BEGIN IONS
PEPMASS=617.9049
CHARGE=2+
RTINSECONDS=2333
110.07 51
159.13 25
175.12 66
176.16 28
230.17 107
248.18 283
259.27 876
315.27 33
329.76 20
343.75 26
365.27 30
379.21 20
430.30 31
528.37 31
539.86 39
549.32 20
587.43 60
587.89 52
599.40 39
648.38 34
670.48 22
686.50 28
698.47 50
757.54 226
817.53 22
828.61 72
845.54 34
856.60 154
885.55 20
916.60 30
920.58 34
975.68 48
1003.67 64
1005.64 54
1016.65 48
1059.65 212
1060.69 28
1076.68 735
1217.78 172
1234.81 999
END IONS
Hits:
* [TMT6plex]-K[TMT6plex]VAVFGR (90%)
Modifications: a TMT 6/10/11-plex tag on the N-terminus and a TMT 6/10/11-plex tag on K1
Chemical formula: C52[13C]8H101N13[15N]2O12
Calculated monoisotopic mass: 1233.7963 Da
Explained intensity: 39%
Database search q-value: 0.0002
Source protein: Ribonuclease J1 (rnjA, Q45493)
Location: 251-257
Taxon: Bacillus subtilis
Measured neutral mass: 1233.795 Da
Residues the ladder does not order: none
Peak labels: 175.12 y1, 230.17 cleaved tag, 379.21 y3, 549.32 y5, 587.43 b1, 648.38 y6, 686.50 b2, 757.54 b3, 828.61 a4, 856.60 b4, 975.68 a5, 1003.67 b5, 1060.69 b6, 1234.81 precursor

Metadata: The biological material was derived from Bacillus subtilis PY79. Recorded for this sample: strain: PY79; material: mature spores; extract: high pH reversed-phase peptide fraction; fraction: 8. Enzyme used for proteolysis: trypsin. Acquisition instrument: Orbitrap Fusion.